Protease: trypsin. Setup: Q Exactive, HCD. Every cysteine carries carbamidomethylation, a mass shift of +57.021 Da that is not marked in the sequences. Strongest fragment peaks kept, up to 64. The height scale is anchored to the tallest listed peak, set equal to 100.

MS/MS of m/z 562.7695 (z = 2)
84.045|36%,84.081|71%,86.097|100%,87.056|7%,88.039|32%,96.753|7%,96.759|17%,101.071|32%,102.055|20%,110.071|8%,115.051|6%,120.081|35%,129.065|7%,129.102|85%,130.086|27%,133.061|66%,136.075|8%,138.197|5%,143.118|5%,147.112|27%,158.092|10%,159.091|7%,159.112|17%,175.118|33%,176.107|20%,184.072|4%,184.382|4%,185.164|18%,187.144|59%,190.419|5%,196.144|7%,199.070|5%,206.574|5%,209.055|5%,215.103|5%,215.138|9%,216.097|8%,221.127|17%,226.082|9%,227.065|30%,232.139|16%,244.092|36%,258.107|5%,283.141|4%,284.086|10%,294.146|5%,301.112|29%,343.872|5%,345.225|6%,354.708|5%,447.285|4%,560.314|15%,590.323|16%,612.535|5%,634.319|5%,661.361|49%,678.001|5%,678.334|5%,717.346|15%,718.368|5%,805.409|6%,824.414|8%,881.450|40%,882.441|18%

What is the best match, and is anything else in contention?
- DQGYTNTLGR: secure

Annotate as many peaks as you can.
86.10 is imm. L/I, 661.36 is y6, 881.45 is y8, 84.05 is imm. Q-NH3, 244.09 is b2, 175.12 is y1, 101.07 is imm. Q, 88.04 is a1, 227.07 is b2-NH3, 301.11 is b3, 232.14 is y2, 560.31 is y5, 284.09 is b3-NH3, 158.09 is y1-NH3, 226.08 is b2-H2O, 136.08 is imm. Y, 216.10 is a2, 87.06 is imm. N, 345.23 is y3

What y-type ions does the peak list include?
y1, y2, y3, y5, y6 and y8.

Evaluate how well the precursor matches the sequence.
We calculate m/z 562.7702, so the error is -1.2 ppm.

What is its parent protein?
Dehydrogenase/reductase SDR family member 4 (TRIADDRAFT_60225, B3S7M7, Trichoplax adhaerens), residues 55 to 64.